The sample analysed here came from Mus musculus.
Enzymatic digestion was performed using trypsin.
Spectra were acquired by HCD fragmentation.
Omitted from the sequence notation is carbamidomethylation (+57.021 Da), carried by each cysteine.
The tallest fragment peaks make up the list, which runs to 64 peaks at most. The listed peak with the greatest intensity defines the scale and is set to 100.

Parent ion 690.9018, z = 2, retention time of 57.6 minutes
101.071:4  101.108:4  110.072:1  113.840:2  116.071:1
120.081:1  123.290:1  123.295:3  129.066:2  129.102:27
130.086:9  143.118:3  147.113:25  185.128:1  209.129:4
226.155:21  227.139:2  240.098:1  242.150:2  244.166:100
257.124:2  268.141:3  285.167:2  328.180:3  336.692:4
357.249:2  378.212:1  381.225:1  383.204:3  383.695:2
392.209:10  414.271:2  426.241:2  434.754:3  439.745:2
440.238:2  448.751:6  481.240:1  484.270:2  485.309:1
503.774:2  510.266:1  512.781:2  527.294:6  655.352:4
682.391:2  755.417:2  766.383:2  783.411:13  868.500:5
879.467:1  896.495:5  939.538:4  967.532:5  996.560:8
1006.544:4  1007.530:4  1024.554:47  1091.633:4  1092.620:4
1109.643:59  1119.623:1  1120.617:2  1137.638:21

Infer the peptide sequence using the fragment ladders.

The precursor ion at m/z 690.9018 carries charge 2+, so its neutral mass is 1379.789 Da.

Starting from water plus a proton (19.018), the y series reads from the C-terminus:
y1 147.113: +128.095 = K
y2 244.166: +97.053 = P
y3 357.249: +113.083 = L/I
y4 414.271: +57.022 = G
y5 485.309: +71.038 = A
Beyond the last y ion, up to the whole peptide (MH+): 895.49 = a gap of unknown composition

b ions read from the N-terminal end; the starting point is a proton (1.007):
b2 285.167: +284.160 = a gap that may be Q + R (this step gives no order)
b4 527.294: +242.127 = a gap that may be E + L/I, or K + N (this step gives no order)
b5 655.352: +128.058 = Q
b6 783.411: +128.059 = Q
b7 896.495: +113.084 = L/I
b8 967.532: +71.037 = A
b9 1024.554: +57.022 = G
b10 1137.638: +113.084 = L/I
The gap from the last b ion to the whole peptide (MH+, less water) is 225.15, which corresponds to a gap that may be K + P (this step gives no order)

Partial sequence: [284.160 Da][242.127 Da]QQLAGLPK. Any L could be I.

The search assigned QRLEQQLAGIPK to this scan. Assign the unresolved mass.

QR accounts for the 284.160 gap (calc. 284.160).
LE accounts for the 242.127 gap (calc. 242.127).
Its calculated mass is 1379.788 Da, and the precursor gives 1379.789.

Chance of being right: 0.99
Assignments: {"y1": 147.113, "y2": 244.166, "y3": 357.249, "y4": 414.271, "y5": 485.309, "b2": 285.167, "b4": 527.294, "b5": 655.352, "b6": 783.411, "b6++": 392.209, "b7": 896.495, "b7++": 448.751, "b8": 967.532, "b8++": 484.270, "b9": 1024.554, "b9++": 512.781, "b10": 1137.638, "y1-H2O": 129.102, "y1-NH3": 130.086, "y2-H2O": 226.155, "y2-NH3": 227.139, "b2-NH3": 268.141, "b3-NH3": 381.225, "b4-NH3": 510.266, "b6-NH3": 766.383, "b6-H2O++": 383.204, "b6-NH3++": 383.695, "b7-NH3": 879.467, "b7-H2O++": 439.745, "b7-NH3++": 440.238, "b9-H2O": 1006.544, "b9-NH3": 1007.530, "b9-H2O++": 503.774, "b10-H2O": 1119.623, "b10-NH3": 1120.617, "a1": 101.071, "a6": 755.417, "a7": 868.500, "a8": 939.538, "a9": 996.560, "a10": 1109.643, "precursor-NH3++": 682.391, "internal AG": 129.066, "internal LA": 185.128, "internal QL": 242.150, "internal QQ": 257.124, "imm(K)": 101.108}